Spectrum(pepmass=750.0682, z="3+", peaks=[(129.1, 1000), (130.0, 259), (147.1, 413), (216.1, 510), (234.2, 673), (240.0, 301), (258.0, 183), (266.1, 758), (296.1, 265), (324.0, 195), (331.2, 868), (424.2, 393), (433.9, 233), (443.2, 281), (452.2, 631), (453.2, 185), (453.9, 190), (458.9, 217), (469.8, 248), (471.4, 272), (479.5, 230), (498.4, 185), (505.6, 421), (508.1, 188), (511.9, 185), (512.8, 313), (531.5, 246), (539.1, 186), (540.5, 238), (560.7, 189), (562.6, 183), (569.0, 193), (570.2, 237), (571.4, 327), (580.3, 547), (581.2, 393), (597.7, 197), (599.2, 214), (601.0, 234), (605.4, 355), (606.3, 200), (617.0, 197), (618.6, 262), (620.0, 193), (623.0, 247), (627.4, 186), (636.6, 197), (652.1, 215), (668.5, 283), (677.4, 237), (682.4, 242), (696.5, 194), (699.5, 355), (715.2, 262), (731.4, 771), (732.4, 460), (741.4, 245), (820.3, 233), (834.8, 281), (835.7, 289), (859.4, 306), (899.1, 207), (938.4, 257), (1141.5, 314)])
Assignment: AGSVHKPAAPSEEKKPETAVSK
Posterior probability: 99%
Chemical formula: C97H162N28O33
Calculated monoisotopic mass: 2247.1859 Da
Error: -1.4 ppm
Cleavages seen: 10 of 21
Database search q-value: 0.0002
Neutral mass: 2247.183 Da
Interpreted peaks:
- 129.1: b2
- 147.1: y1
- 216.1: b3
- 234.2: y2
- 452.2: b5
- 453.2: b5 isotope
- 458.9: b10^2+
- 580.3: b6
- 677.4: b7
- 731.4: y7
- 732.4: y7 isotope
- 834.8: y16^2+
- 859.4: y8
- 899.1: y17^2+

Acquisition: The sample is from Rattus norvegicus. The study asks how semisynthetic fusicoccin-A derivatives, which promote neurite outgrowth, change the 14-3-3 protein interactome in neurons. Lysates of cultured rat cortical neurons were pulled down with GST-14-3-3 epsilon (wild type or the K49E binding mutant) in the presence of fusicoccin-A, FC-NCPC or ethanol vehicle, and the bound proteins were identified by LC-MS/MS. The sample: material: cortical neuron lysate; time: 7 days in vitro; extract: GST-14-3-3 epsilon pull-down. Enzymatic digestion was performed using trypsin. Analysis was carried out on Orbitrap Fusion. Expect fragment mass errors of up to 0.5 m/z.